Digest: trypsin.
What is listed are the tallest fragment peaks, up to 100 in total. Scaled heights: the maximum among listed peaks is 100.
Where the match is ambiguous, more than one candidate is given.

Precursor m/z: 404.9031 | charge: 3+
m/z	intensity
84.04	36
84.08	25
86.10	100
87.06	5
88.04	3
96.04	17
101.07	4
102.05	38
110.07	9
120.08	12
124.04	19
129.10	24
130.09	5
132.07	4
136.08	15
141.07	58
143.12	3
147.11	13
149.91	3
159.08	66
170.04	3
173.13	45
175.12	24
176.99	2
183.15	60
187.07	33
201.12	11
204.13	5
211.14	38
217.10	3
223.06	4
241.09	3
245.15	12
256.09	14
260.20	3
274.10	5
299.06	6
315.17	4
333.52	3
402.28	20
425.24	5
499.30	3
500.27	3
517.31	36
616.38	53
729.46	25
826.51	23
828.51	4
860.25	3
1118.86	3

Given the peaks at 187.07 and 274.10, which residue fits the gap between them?
It works out to 87.03, which fits serine (S) (residue mass 87.03).

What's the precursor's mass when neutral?
Neutral mass: 1211.687 Da; formula: (m/z − 1.00728) × 3.

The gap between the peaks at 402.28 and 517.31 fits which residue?
Peak-to-peak difference 115.03; matches aspartate (D), residue mass 115.03.

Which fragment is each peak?
y1 +R (175.12); y3 +VK (402.28); y4 +D (517.31); y5 +V (616.38); y6 +L (729.46); y7 +P (826.51); b2 +GE (187.07); b3 +S (274.10); y4-H2O (499.30); b3-H2O (256.09); a2 (159.08); internal SI-CO (173.13); internal IP-CO (183.15); internal SI (201.12); internal IP (211.14); internal PLVD (425.24); immonium E-H2O (84.04); immonium K-NH3 (84.08); immonium L/I (86.10); immonium D (88.04); immonium E (102.05)

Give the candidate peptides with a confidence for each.
GESIPLVDVKR
ID confidence: 0.99

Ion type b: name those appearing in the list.
b2 and b3.

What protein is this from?
Chemotaxis protein CheV2 (cheV2, O25337, Helicobacter pylori), residues 69 to 79.